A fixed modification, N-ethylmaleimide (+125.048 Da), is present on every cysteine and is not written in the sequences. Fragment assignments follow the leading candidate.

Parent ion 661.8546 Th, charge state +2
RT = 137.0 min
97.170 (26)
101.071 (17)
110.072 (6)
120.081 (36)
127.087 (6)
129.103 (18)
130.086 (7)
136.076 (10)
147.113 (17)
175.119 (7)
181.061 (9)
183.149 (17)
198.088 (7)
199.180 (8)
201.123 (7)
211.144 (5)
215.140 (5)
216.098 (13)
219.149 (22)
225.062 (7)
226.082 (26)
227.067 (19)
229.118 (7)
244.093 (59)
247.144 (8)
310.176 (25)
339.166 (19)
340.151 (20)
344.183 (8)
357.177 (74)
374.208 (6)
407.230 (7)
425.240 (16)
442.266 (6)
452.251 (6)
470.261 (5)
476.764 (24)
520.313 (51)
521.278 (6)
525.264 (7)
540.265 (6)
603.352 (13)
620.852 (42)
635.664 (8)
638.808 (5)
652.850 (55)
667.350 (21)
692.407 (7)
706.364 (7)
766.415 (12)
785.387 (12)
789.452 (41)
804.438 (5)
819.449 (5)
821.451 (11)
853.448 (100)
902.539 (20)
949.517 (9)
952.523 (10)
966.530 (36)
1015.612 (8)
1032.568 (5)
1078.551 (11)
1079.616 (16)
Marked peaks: 853.448 y7 | 357.177 b3 | 244.093 b2 | 652.850 prec-H2O(2+) | 520.313 y4 | 789.452 y7-CH4SO | 966.530 y8 | 226.082 b2-H2O | 310.176 y2 | 667.350 y5 | 340.151 b3-NH3 | 902.539 y8-CH4SO | 227.067 b2-NH3 | 339.166 b3-H2O | 129.103 y1-H2O | 147.113 y1 | 101.071 a1 | 183.149 internal PI-CO | 1079.616 y9 | 216.098 a2 | 603.352 y5-CH4SO | 766.415 y6 | 785.387 b7-H2O | 136.076 imm. Y | 1015.612 y9-CH4SO | 201.123 internal IS | 229.118 internal DL | 130.086 y1-NH3 | 452.251 b4-H2O | 442.266 a4 | 374.208 internal PIY | 540.265 b5-NH3 | 211.144 internal PI | 470.261 b4
ID: QDLISVM(ox)PIYK
Match probability: 0.99
Other possibilities: none close
Modifications: oxidation on M7 | Molecular formula: C60H99N13O18S | Monoisotopic mass: 1321.6952 Da | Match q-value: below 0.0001 | Protein's organism: Drosophila melanogaster | Order taken from the database: Q1-D2, P8-I9

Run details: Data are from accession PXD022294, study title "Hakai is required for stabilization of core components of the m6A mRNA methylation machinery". The sample comes from Drosophila melanogaster. Conditions of this sample: strain: S2R+; material: cells; genotype: control knockdown (lacZ dsRNA). The protease here was trypsin. Fragment spectra were generated by HCD and measured on Q Exactive Plus.